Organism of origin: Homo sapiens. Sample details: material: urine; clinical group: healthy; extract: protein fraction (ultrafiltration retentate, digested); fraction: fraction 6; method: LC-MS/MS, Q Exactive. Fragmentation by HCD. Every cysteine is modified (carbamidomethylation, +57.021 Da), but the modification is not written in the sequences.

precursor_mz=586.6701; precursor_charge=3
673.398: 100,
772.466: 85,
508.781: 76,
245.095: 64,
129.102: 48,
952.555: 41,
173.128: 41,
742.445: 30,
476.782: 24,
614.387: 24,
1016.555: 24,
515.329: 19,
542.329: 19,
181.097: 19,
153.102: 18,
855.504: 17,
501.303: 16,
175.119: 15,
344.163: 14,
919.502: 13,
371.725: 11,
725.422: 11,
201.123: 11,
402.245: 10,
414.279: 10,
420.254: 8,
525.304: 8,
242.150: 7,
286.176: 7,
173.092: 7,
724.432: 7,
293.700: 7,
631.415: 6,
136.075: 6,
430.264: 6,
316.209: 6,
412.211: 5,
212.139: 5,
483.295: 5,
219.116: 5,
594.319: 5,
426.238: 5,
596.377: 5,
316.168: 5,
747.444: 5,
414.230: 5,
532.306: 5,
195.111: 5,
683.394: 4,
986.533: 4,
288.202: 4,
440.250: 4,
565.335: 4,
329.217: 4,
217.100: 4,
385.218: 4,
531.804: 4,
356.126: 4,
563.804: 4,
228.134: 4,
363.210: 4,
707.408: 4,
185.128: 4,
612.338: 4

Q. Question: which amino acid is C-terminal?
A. Arginine [R].

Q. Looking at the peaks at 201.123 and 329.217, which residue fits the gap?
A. The separation is 128.094, consistent with lysine (K) at residue mass 128.095.

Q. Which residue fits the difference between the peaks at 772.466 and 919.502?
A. Difference 147.036, in line with methionine (M) with oxidation (residue mass 147.035).

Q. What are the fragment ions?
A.
173.092  internal-TA
173.128  a2
175.119  y1
185.128  internal-AL
201.123  b2
217.100  internal-PM[+15.9949]-CO
228.134  internal-LN
242.150  b5-H2O²⁺
245.095  internal-PM[+15.9949]
286.176  internal-TAL
288.202  y2
329.217  b3
344.163  internal-PM[+15.9949]V
363.210  b7-NH3²⁺
371.725  b7²⁺
385.218  y3-NH3
402.245  y3
420.254  b8²⁺
430.264  b4
476.782  y9-CH4SO²⁺
483.295  b5-H2O
501.303  b5
508.781  y9²⁺
515.329  y4
563.804  y10-H2O²⁺
565.335  parent-CH4SO³⁺
596.377  b6-H2O
614.387  b6
673.398  y6
724.432  b7-H2O
725.422  b7-NH3
742.445  b7
772.466  y7
855.504  y8-CH4SO
919.502  y8
952.555  y9-CH4SO
986.533  b9
1016.555  y9

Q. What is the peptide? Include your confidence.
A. SLKTALQPM[+15.9949]VSALNIR
Match probability: 99%
Next best: none

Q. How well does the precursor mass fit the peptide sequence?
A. Expected m/z 586.6696; deviation +0.9 ppm.